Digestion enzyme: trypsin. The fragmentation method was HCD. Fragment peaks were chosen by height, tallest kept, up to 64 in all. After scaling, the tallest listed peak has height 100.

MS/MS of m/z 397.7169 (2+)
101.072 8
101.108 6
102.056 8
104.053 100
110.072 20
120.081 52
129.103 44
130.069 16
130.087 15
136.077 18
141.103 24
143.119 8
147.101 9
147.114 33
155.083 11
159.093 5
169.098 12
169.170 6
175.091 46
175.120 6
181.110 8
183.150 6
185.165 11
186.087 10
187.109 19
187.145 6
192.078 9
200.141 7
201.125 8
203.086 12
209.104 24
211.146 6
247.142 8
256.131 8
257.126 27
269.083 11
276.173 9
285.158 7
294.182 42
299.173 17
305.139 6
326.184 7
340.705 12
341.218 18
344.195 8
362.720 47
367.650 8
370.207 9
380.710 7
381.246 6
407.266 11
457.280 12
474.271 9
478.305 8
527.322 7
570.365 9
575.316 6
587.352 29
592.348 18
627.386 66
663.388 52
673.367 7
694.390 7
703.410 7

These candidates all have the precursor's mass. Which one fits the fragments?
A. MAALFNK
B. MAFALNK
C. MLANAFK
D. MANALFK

Option: D; peptide: MANALFK. Series b and y, matched ions: 4 for A, 4 for B, 3 for C and 7 for D.

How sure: secure
Fragment annotation: y1 147.114, y2 294.182, y3 407.266, y4 478.305, y5 592.348, y6 663.388, b2 203.086, y1-H2O 129.103, y1-NH3 130.087, y2-H2O 276.173, y5-NH3 575.316, a2 175.091, int ANA 257.126, int NAL 299.173, Imm-K 101.108, Imm-M 104.053, Imm-F 120.081